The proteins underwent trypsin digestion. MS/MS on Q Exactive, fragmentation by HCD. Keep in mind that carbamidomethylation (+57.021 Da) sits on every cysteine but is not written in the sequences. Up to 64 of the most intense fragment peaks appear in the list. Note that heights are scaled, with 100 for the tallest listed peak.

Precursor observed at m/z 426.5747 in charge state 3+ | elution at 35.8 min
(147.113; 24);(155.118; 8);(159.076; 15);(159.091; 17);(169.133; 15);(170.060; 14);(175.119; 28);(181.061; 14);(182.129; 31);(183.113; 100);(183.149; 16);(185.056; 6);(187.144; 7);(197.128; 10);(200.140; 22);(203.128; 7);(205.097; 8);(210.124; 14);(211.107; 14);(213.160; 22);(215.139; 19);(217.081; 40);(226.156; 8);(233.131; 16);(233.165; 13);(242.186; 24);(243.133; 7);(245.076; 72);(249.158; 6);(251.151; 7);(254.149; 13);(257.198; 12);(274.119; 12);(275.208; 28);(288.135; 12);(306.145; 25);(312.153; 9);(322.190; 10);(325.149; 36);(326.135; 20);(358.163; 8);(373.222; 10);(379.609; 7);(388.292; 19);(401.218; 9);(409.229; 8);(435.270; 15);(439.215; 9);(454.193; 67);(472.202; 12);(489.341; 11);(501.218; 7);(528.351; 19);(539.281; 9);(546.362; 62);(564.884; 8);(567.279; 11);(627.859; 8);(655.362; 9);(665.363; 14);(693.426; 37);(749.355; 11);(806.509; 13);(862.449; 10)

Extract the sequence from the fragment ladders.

The 3+ precursor at m/z 426.5747 corresponds to a neutral mass of 1276.702 Da.

y ions: C-terminus first, starting mass water plus a proton (19.018):
y1 147.113: +128.095 = K
y2 275.208: +128.095 = K
y3 388.292: +113.084 = L/I
y4 489.341: +101.049 = T
y5 546.362: +57.021 = G
y6 693.426: +147.064 = F
y7 806.509: +113.083 = L/I
Step from the final y ion to the whole peptide (MH+): 471.20 = a stretch that the mass alone does not identify

Partial sequence: <gap 471.20>LFGTLKK. Any L could be I.

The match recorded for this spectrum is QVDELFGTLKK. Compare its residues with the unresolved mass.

471.20 Da is QVDE, whose residues add up to 471.197.
Its calculated mass is 1276.703 Da, and the precursor gives 1276.702.

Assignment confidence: 99%
Assigned peaks: [(454.19, "b4-H2O"), (546.36, "y5"), (693.43, "y6"), (325.15, "b3-H2O"), (275.21, "y2"), (306.15, "internal-FGT"), (147.11, "y1"), (200.14, "a2"), (326.14, "b3-NH3"), (388.29, "y3"), (528.35, "y5-H2O"), (210.12, "b2-H2O"), (211.11, "b2-NH3"), (806.51, "y7"), (288.14, "internal-FGT-H2O"), (472.20, "b4"), (257.20, "y2-H2O"), (567.28, "b5-H2O"), (489.34, "y4"), (358.16, "internal-DEL")]